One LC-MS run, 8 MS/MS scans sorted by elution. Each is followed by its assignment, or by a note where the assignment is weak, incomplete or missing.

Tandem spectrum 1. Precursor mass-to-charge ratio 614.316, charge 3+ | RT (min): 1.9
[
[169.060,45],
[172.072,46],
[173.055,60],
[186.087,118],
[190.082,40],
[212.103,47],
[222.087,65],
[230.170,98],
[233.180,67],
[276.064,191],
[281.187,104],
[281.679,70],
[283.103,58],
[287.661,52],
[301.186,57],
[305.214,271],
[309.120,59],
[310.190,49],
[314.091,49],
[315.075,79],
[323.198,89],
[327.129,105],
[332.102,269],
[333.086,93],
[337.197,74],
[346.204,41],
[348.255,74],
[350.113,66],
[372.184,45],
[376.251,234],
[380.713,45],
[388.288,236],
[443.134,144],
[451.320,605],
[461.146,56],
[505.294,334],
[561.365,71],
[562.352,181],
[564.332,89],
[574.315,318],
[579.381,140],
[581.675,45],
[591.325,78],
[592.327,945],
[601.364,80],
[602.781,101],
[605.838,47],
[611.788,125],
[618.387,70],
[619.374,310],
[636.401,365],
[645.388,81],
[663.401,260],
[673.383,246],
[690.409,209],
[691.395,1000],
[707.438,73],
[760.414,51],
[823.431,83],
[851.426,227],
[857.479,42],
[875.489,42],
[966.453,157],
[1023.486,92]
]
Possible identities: unidentified

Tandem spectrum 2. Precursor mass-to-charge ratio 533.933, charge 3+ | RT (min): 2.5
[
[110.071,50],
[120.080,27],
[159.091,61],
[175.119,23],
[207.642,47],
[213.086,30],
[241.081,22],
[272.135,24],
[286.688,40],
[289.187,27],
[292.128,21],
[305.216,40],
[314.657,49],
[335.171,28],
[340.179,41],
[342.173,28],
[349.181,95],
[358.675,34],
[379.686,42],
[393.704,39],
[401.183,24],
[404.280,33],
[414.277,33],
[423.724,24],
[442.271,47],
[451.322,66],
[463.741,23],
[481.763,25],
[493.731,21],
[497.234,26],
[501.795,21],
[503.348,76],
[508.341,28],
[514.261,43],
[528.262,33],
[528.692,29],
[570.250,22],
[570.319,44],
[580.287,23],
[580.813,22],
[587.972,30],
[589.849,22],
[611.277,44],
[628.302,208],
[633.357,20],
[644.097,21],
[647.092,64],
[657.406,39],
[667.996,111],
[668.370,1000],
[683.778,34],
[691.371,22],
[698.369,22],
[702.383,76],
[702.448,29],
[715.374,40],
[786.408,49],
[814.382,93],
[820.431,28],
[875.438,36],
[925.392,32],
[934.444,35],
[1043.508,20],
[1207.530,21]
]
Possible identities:
1. (+304.21)-HGESAWNLEN(-17.03)R | leaning, 70%
Annotation:
H immonium: 110.07
W immonium: 159.09
y1: 175.12
y2: 272.14
cleaved tag: 305.22
y5++: 314.66
b4-H2O++: 349.18
b5++: 393.70
y3: 401.18
a1: 414.28
b1: 442.27
y4-NH3: 497.23
y4: 514.26
parent-NH3+++: 528.26
y5-NH3: 611.28
y5: 628.30
b4: 715.37
b5: 786.41
y6: 814.38

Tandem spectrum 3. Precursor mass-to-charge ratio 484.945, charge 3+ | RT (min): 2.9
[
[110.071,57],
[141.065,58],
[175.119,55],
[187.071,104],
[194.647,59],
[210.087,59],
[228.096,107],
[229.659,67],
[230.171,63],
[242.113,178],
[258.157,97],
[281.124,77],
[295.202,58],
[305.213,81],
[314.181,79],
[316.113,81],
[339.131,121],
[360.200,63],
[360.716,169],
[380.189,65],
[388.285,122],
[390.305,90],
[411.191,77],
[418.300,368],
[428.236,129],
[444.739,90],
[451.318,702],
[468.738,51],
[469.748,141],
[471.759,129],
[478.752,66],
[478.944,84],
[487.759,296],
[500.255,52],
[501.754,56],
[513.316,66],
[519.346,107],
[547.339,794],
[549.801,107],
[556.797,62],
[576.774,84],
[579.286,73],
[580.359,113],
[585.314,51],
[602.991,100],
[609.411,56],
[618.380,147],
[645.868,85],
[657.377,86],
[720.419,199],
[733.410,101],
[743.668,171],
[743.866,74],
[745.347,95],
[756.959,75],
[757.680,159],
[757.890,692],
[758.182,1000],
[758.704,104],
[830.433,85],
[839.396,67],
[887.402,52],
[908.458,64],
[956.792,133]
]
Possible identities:
1. (+304.21)-LEADGT(-18.01)EK(+304.21) | fairly confident, 85%
Modifications: a TMTpro tag on the N-terminus, dehydration on T6 and a TMTpro tag on K8 | Elemental formula: C51[13C]14H107N11[15N]4O21 | Calculated mass: 1451.8117 Da | Taxon: Homo sapiens
Annotation:
cleaved tag: 305.21
int EAD: 316.11
y4++: 360.72
a1: 390.31
b1: 418.30
y6-H2O++: 444.74
y1: 451.32
parent-H2O+++: 478.94
a2: 519.35
b2: 547.34
y2: 580.36
b3: 618.38
y4: 720.42
b4: 733.41

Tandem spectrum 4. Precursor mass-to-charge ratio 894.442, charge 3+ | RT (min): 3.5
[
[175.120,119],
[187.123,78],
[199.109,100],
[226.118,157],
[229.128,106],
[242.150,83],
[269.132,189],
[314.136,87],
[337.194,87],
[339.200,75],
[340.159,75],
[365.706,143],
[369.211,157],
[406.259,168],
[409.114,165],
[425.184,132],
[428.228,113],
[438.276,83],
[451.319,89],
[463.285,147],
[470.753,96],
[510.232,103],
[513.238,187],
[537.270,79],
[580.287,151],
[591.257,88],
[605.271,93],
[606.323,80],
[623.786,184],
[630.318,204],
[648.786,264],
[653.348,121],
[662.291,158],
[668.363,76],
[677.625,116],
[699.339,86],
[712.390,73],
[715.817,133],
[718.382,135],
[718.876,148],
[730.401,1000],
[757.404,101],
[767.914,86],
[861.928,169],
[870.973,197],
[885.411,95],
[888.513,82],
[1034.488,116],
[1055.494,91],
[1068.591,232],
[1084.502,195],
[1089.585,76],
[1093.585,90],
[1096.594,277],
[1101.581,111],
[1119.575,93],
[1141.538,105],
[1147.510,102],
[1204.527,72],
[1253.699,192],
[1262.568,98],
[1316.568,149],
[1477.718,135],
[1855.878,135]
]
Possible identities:
1. (+304.21)-TGPP(+15.99)GPP(+15.99)GVVGPQGPTGETGPM(+15.99)GER | doubtful, 25%
2. (+304.21)-TGPP(+15.99)GPP(+15.99)GVVGPQGPTGETGP(+15.99)MGER | doubtful, 5%
Localization is not certain.
Annotation under the best match:
y1: 175.12
int GPQG: 340.16
int P(+15.99)GVV: 369.21
b1: 406.26
b2: 463.29
int P(+15.99)GPP(+15.99)GV: 537.27
y5: 605.27
y6: 662.29
y7-CH4SO: 699.34
b5-H2O: 712.39
b5: 730.40
y9-CH4SO: 885.41
b9: 1096.59
y11: 1147.51
y12: 1204.53

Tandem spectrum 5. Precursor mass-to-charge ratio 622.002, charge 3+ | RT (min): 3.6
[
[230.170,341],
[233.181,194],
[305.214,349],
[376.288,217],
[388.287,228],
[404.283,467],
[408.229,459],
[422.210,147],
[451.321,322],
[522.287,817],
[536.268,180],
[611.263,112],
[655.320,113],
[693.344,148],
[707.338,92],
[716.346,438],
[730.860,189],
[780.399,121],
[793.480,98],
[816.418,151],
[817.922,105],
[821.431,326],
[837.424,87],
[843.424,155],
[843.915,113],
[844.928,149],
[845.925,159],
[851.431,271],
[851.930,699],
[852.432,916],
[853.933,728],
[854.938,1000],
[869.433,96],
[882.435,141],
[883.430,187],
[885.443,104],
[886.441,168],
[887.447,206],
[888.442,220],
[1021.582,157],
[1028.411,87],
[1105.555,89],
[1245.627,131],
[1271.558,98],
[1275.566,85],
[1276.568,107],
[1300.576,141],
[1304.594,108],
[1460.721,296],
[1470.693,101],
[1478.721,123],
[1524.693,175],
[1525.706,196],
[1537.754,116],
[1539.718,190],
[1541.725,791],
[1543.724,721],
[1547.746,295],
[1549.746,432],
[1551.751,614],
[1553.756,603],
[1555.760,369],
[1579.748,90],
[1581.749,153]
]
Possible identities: unidentified

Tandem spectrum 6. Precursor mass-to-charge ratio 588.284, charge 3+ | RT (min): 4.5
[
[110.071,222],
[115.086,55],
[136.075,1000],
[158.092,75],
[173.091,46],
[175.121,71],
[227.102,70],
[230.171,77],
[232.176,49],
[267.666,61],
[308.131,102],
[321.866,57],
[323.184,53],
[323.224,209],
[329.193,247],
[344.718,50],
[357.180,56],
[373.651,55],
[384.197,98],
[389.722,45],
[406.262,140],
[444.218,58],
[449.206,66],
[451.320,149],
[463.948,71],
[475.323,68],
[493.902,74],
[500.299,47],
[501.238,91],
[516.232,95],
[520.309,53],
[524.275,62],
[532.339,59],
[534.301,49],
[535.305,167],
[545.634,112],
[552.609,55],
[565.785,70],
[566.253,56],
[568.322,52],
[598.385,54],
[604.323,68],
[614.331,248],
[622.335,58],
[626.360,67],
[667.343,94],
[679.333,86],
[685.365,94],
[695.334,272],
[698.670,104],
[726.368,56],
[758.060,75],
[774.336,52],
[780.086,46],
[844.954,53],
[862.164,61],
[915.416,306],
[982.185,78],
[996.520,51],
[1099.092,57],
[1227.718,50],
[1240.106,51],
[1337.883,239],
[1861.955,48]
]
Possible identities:
1. (+304.21)-TEC(+57.02)YGYALGDAT(-18.01)R | fairly confident, 85%
Modifications: a TMTpro tag on the N-terminus, carbamidomethylation on C3 and dehydration on T12 | Elemental formula: C70[13C]7H116N18[15N]2O25S | Calculated mass: 1761.8317 Da | Taxon: Homo sapiens
Annotation:
Y immonium: 136.08
y1-NH3: 158.09
y1: 175.12
y3: 329.19
b1: 406.26
y4: 444.22
y5: 501.24
b2: 535.31
y6: 614.33
a3: 667.34
y7: 685.37
b3: 695.33
b5: 915.42

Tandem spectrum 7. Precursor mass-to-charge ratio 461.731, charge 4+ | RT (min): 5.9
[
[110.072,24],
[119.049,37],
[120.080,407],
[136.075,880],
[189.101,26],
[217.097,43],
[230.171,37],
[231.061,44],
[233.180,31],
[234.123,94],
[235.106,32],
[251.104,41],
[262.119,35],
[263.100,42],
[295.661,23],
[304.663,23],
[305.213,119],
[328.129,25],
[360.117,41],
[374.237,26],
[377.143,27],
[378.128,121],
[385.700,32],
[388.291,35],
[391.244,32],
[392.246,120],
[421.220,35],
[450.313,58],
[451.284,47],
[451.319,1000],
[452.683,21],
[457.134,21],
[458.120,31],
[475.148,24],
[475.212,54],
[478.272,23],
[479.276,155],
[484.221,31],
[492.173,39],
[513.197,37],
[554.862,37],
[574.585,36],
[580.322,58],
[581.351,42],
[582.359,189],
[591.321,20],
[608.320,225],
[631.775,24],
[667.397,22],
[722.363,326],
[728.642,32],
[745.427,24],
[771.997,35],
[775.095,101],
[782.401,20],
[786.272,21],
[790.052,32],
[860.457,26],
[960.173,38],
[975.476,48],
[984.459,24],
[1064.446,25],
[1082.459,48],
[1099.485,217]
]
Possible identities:
1. (+304.21)-SSENFDDYMK(+304.21) | confident, 99%
Modifications: a TMTpro tag on the N-terminus and a TMTpro tag on K10 | Elemental formula: C68[13C]14H124N14[15N]4O27S | Calculated mass: 1842.8955 Da
Annotation:
F immonium: 120.08
Y immonium: 136.08
int DD: 231.06
int NF-CO: 234.12
int FD-CO: 235.11
int NF: 262.12
int FD: 263.10
cleaved tag: 305.21
int NFD: 377.14
int FDD: 378.13
b1: 392.25
a2: 451.28
y1: 451.32
b2: 479.28
int NFDD: 492.17
a3: 580.32
y2: 582.36
b3: 608.32
b4: 722.36
y3: 745.43
y4: 860.46
y5: 975.48
b6: 984.46
b7-NH3: 1082.46
b7: 1099.49

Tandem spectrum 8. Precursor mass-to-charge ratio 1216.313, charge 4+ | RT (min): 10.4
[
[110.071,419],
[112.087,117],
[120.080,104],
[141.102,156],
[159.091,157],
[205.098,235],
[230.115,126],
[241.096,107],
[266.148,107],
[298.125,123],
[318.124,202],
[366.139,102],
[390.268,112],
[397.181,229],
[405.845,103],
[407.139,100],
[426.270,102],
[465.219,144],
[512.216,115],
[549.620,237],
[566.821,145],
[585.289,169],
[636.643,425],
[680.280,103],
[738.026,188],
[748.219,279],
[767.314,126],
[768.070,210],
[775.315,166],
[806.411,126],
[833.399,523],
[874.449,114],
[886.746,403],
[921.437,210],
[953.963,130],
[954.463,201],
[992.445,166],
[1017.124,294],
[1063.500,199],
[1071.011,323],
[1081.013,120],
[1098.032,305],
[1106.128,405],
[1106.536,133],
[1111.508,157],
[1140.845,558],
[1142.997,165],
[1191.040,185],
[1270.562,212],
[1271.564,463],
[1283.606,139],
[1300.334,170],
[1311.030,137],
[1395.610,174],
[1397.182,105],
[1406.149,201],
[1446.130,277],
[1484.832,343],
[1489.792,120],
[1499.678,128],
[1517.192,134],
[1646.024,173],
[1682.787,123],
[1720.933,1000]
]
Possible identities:
1. (+304.21)-DEGNNHMK(+304.21)EENYAAAVDC(+57.02)YTQAIELDPNNAVYYC(+57.02)NR with an M+2 precursor | tentative, 55%
Annotation:
H immonium: 110.07
R-NH3 immonium: 112.09
b14+++: 738.03
y5: 775.32
b11++: 953.96
b11++ isotope: 954.46
b21+++: 1017.12
b13++: 1071.01
b14-NH3++: 1098.03
b14++: 1106.54
y10: 1270.56
y10 isotope: 1271.56

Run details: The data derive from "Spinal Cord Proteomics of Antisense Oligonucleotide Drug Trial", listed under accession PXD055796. The sample material stems from Homo sapiens. The sample: run type: fraction series; material: spinal cord tissue; extract: high-pH reversed-phase peptide fraction; fraction: 56. Enzyme used for proteolysis: trypsin. Acquisition details: instrument Orbitrap Astral, fragmentation HCD.